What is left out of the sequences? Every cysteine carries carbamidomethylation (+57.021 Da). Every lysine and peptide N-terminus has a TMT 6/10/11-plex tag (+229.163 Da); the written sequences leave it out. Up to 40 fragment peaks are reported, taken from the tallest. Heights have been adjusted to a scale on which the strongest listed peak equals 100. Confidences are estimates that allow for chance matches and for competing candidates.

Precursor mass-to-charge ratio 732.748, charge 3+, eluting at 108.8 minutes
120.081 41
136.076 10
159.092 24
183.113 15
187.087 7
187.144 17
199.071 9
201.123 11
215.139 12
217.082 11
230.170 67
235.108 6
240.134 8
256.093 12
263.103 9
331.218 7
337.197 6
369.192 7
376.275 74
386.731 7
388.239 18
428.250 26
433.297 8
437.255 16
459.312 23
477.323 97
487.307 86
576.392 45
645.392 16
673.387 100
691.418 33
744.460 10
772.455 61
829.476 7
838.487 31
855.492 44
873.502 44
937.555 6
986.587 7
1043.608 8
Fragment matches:
376.28,y1+
477.32,y2+
576.39,y3+
691.42,y4+
838.49,y5+
937.56,y6+
331.22,b1+
388.24,b2+
487.31,b3+
673.39,b4+
772.46,b5+
873.50,b6+
986.59,b7+
1043.61,b8+
855.49,b6-H2O+
459.31,a3+
645.39,a4+
744.46,a5+
183.11,VT-H2O internal
187.14,TL-CO internal
199.07,SE-H2O internal
201.12,VT internal
215.14,TL internal
217.08,SE internal
235.11,FD-CO internal
263.10,FD internal
120.08,immonium F
159.09,immonium W
230.17,intact tag
Assignment: TGVWVTLGSEVFDVTK, 99%
Backbone bonds with an ion: 14 of 15
Protein: Sulfite oxidase, mitochondrial (Suox, Q8R086)
Taxon: Mus musculus
Order not shown by the fragments: S9-E10

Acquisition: Sample species: Mus musculus. The sample: material: liver. Digestion enzyme: trypsin. The instrument in this experiment was Q Exactive HF.